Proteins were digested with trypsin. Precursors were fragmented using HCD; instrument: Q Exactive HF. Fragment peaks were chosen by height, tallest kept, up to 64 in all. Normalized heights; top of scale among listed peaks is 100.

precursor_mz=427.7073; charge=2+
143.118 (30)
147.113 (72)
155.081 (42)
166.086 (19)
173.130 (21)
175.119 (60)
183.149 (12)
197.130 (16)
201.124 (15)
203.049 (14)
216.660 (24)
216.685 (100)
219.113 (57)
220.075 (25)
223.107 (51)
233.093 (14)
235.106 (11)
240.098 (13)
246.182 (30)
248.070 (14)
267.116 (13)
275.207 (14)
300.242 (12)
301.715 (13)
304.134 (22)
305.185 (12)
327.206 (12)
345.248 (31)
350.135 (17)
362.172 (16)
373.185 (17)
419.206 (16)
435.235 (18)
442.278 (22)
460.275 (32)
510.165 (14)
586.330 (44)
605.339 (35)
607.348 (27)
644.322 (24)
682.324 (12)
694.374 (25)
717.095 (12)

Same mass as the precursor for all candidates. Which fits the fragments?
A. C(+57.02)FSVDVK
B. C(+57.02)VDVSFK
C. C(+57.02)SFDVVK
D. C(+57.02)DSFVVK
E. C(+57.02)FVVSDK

C

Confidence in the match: confident, 99%
Labelled peaks: 147.113 y1+, 460.275 y4+, 345.248 y3+, 246.182 y2+, 607.348 y5+, 694.374 y6+, 220.075 a2+, 350.135 SFD internal, 362.172 FDV internal, 510.165 b4+, 248.070 b2+